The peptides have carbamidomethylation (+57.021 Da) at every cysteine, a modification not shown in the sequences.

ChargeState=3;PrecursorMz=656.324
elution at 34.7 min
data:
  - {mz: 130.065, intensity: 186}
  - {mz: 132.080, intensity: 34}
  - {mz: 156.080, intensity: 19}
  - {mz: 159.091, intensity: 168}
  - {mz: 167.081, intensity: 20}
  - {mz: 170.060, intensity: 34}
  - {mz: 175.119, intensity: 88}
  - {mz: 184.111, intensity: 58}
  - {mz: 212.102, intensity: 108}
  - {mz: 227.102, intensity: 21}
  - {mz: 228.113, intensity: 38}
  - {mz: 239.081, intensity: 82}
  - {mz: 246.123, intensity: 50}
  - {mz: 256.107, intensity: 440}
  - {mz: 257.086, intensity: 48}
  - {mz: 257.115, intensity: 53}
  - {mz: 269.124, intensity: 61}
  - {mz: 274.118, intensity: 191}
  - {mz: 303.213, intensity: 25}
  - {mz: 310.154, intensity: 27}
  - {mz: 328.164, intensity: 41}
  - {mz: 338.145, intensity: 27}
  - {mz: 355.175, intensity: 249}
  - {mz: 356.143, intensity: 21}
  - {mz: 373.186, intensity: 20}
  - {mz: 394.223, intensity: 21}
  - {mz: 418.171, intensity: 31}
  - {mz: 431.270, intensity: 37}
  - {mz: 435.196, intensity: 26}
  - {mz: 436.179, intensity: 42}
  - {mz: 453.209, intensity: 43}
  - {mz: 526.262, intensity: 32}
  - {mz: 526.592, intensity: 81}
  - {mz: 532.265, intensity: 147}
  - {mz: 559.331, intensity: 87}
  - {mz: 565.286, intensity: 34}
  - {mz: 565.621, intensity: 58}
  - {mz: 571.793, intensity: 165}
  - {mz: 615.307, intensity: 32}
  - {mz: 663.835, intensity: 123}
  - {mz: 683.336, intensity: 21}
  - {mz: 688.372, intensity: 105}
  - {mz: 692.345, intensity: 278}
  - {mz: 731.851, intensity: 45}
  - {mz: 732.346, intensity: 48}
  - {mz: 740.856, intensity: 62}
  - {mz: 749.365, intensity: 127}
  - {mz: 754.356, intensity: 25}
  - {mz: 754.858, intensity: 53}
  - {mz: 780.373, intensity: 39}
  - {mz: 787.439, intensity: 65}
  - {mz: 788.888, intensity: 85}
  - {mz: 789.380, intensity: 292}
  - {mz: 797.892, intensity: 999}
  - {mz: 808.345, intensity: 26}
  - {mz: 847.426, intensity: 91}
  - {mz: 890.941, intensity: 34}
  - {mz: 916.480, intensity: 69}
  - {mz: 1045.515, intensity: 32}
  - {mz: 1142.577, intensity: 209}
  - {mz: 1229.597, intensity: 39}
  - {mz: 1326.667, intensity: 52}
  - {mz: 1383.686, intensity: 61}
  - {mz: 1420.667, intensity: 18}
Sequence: WSVPNGPSPEEVEQQKR, probability 99%
Monoisotopic mass: 1965.9545 Da | Explained intensity: 81% | Source protein: Vasodilator-stimulated phosphoprotein (VASP, P50552) | Location: 127-143 | Organism: Homo sapiens | Measured neutral mass: 1965.950 Da | Residues whose order the peaks leave open: none
Ion assignments:
| m/z | ion |
|---|---|
| 797.89 | y14++ |
| 256.11 | b2-H2O |
| 789.38 | y14-NH3++ |
| 692.35 | y12++ |
| 355.18 | b3-H2O |
| 1142.58 | y9 |
| 274.12 | b2 |
| 159.09 | imm W |
| 571.79 | y9++ |
| 532.27 | y14+++ |
| 749.37 | y13++ |
| 663.84 | y11++ |
| 212.10 | internal-PN |
| 688.37 | y5 |
| 847.43 | y15++ |
| 175.12 | y1 |
| 559.33 | y4 |
| 788.89 | y14-H2O++ |
| 916.48 | y7 |
| 787.44 | y6 |
| 740.86 | y13-NH3++ |
| 1383.69 | y12 |
| 269.12 | internal-PNG |
| 565.62 | y15+++ 13C |
| 1326.67 | y11 |
| 246.12 | a2 |
| 453.21 | internal-PNGPS |
| 1229.60 | y10 |
| 431.27 | y3 |
| 890.94 | y16++ |
| 565.29 | y15+++ |
| 1045.52 | y8 |
| 615.31 | y10++ |
| 303.21 | y2 |
| 227.10 | internal-PE |
| 394.22 | y6++ |
| 683.34 | y12-H2O++ |
| 356.14 | internal-PEE |
| 373.19 | b3 |

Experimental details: The sample derives from Homo sapiens. How were the ions fragmented? By HCD.